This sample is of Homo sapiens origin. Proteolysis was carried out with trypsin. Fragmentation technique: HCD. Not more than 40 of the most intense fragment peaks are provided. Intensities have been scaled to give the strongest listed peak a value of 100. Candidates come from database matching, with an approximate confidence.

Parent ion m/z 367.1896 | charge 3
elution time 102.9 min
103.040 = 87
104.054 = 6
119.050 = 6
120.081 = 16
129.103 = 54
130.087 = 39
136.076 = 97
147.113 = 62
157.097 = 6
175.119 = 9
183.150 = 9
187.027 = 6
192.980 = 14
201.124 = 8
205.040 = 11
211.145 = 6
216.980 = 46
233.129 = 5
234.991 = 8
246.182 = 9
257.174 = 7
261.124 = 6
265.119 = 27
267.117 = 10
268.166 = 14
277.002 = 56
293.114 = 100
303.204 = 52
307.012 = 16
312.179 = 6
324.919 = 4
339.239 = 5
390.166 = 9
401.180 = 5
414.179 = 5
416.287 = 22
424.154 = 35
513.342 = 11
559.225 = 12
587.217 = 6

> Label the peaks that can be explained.
147.113,y1
246.182,y2
303.204,y3
416.287,y4
513.342,y5
257.174,y5^2+
293.114,b2
424.154,b3
587.217,b4
129.103,y1-H2O
130.087,y1-NH3
265.119,a2
559.225,a4
157.097,int. GV
183.150,int. PL-CO
211.145,int. PL
233.129,int. YP-CO
261.124,int. YP
268.166,int. PLG
104.054,Imm-M
136.076,Imm-Y

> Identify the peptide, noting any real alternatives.
YEMYPLGVK (very high, 99%)

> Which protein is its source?
D-beta-hydroxybutyrate dehydrogenase, mitochondrial (BDH1, Q02338), residues 224 to 232.

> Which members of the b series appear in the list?
b2, b3 and b4.

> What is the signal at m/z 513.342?
Assignment for m/z 513.342: y5, i.e. the last 5 residues (PLGVK), charge 1+.